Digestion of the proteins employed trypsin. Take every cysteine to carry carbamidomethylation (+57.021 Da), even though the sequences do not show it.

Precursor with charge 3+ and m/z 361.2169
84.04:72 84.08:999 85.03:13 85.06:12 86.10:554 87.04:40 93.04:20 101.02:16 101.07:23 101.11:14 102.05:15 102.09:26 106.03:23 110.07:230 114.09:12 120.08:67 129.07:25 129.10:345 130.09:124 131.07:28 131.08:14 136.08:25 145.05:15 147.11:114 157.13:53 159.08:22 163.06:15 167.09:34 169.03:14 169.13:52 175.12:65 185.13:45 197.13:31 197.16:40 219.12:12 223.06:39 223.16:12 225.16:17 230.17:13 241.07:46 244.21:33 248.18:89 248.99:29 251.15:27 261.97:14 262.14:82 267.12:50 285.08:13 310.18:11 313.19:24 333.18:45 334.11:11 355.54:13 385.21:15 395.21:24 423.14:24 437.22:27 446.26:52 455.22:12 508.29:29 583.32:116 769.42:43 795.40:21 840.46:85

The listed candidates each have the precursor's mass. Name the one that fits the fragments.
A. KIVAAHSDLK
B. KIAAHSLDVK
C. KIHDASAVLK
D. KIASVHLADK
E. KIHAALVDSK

Best fit: D

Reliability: 0.99
Identified fragments: 147.11: y1; 262.14: y2; 333.18: y3; 167.09: y3^2; 446.26: y4; 583.32: y5; 769.42: y7; 385.21: y7^2; 840.46: y8; 129.10: y1-18; 130.09: y1-17; 225.16: b2-17; 310.18: b6-17^2; 101.11: a1; 355.54: precursor-17^3; 395.21: ASVH internal; 437.22: HLAD internal; 84.08: imm K-17; 86.10: imm L/I; 110.07: imm H